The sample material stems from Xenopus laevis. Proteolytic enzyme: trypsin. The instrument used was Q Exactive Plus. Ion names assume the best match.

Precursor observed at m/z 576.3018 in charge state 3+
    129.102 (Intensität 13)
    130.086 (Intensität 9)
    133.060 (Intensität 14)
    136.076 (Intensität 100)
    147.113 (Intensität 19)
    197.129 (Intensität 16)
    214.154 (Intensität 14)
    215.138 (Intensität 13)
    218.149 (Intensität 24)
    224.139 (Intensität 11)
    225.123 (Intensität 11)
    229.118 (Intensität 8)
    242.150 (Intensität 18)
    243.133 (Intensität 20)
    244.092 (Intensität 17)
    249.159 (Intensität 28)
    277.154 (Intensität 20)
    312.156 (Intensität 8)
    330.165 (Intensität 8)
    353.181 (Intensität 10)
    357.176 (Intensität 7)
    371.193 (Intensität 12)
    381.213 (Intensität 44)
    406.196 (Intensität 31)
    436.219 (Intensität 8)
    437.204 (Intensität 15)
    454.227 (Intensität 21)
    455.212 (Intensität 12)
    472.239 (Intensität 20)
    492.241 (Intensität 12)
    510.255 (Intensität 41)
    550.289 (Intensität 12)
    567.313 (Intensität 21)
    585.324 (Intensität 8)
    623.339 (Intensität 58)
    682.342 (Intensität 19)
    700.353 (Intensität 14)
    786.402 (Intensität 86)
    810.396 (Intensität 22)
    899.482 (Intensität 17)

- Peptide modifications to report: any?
  None to report.

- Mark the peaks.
  147.113 y(1)
218.149 y(2)
381.213 y(3)
510.255 y(4)
623.339 y(5)
786.402 y(6)
899.482 y(7)
242.150 b(2)
371.193 b(3)
472.239 b(4)
585.324 b(5)
700.353 b(6)
129.102 y(1)-H2O
130.086 y(1)-NH3
492.241 y(4)-H2O
224.139 b(2)-H2O
225.123 b(2)-NH3
353.181 b(3)-H2O
454.227 b(4)-H2O
455.212 b(4)-NH3
567.313 b(5)-H2O
682.342 b(6)-H2O
810.396 b(7)-H2O
214.154 a(2)
197.129 internal TI-H2O
215.138 internal TI
229.118 internal ID
243.133 internal LE
244.092 internal DQ
249.159 internal LY-CO
277.154 internal LY
312.156 internal TID-H2O
330.165 internal TID
357.176 internal IDQ
406.196 internal YLE
136.076 imm(Y)

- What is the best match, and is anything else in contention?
  * QLETIDQLYLEYAK: firm